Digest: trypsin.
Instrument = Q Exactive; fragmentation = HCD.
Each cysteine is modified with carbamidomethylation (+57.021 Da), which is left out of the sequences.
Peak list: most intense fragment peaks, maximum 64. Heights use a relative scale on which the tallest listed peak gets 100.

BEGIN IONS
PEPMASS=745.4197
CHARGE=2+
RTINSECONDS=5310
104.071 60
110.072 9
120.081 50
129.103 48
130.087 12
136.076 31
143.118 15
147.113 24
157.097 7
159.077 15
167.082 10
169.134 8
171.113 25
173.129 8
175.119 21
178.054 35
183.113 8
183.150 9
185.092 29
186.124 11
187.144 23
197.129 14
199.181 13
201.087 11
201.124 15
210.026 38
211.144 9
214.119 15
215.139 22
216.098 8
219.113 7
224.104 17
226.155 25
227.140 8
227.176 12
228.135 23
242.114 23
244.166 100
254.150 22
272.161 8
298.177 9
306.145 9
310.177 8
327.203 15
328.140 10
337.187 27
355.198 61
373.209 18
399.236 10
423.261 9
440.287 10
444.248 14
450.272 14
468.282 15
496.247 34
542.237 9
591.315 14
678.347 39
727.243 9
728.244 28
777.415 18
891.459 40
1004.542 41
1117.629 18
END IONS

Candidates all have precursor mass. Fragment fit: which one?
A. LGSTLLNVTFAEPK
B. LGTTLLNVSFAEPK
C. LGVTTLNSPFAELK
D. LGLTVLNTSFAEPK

Answer: B
The number of matched b and y ions is 7 for A, 12 for B, 2 for C and 8 for D.

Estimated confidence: firm
Peak labels:
120.081	imm. F
129.103	y1-H2O
130.087	y1-NH3
143.118	a2
147.113	y1
159.077	internal GT
171.113	b2
186.124	internal NV-CO
187.144	internal TL-CO
197.129	internal TL-H2O
199.181	internal LL-CO
201.087	internal AE
214.119	internal NV
215.139	internal TL
219.113	internal FA
226.155	y2-H2O
227.140	y2-NH3
227.176	internal LL
228.135	internal LN
244.166	y2
254.150	b3-H2O
272.161	b3
306.145	internal SFA
327.203	internal LNV
355.198	b4-H2O
373.209	b4
440.287	internal LLNV
444.248	y4
468.282	b5-H2O
591.315	y5
678.347	y6
777.415	y7
891.459	y8
1004.542	y9
1117.629	b11